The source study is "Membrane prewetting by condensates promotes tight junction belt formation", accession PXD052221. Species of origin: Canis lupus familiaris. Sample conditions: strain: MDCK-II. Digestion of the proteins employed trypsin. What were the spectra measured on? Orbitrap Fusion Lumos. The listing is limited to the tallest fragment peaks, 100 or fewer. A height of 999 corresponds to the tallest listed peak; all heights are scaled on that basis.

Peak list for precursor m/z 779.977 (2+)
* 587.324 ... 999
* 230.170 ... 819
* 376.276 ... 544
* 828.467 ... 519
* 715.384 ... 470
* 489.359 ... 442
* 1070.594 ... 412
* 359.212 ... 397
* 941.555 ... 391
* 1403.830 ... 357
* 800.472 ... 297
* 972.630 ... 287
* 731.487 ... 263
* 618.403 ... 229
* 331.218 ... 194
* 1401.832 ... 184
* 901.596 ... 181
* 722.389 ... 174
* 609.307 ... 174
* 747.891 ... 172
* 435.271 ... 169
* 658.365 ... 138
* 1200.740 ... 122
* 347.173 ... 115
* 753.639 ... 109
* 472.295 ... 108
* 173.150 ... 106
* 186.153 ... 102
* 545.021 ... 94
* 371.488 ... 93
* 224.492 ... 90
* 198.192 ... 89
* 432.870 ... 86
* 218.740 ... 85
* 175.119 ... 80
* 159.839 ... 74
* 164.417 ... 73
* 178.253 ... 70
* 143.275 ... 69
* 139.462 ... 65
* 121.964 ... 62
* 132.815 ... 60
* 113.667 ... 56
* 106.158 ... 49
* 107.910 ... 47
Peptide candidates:
* [TMT6plex]-ELDAGIIELK[TMT6plex] - very strong
PTMs: a TMT 6/10/11-plex tag on the N-terminus and a TMT 6/10/11-plex tag on K10; Molecular formula: C65[13C]8H125N13[15N]2O21; Cleavages seen: 9 of 9; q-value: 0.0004; Residues whose order the peaks leave open: none
Fragment ions:
230.170	cleaved tag
331.218	a1
359.212	b1
376.276	y1
472.295	b2
489.359	y2
587.324	b3
618.403	y3
658.365	b4
715.384	b5
731.487	y4
800.472	a6
828.467	b6
901.596	y6
941.555	b7
972.630	y7
1070.594	b8
1200.740	y9